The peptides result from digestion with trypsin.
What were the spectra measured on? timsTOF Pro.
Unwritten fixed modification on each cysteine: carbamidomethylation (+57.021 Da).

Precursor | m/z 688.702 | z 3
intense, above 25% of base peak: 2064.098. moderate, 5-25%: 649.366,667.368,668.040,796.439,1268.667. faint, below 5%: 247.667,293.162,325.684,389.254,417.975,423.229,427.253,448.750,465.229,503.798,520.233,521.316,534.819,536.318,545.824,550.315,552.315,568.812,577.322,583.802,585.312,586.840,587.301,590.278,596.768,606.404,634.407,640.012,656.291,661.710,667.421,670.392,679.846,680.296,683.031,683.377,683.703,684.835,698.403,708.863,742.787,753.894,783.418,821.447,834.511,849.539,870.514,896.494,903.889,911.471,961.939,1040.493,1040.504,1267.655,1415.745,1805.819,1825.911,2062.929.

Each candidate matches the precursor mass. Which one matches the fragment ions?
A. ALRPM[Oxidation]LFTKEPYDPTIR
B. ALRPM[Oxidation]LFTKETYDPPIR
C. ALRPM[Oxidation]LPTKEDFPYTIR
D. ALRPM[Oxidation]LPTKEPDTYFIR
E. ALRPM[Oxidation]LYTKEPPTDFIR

The answer is C, ALRPM[Oxidation]LPTKEDFPYTIR. Counting the matched b and y ions gives 4 for A, 3 for B, 14 for C, 9 for D and 4 for E.

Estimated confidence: confident, 99%
Explained peaks: 293.162 -> b5²⁺, 389.254 -> y3, 448.750 -> b8²⁺, 503.798 -> b9-H2O²⁺, 521.316 -> b5-CH4SO, 552.315 -> y4, 568.812 -> b10-NH3²⁺, 577.322 -> b10²⁺, 585.312 -> b5, 634.407 -> b6-CH4SO, 649.366 -> y5, 667.368 -> precursor-CH4SO³⁺, 683.031 -> precursor-NH3³⁺, 698.403 -> b6, 796.439 -> y6, 896.494 -> b8, 911.471 -> y7, 1040.504 -> y8, 1268.667 -> b11, 1415.745 -> b12, 2064.098 -> precursor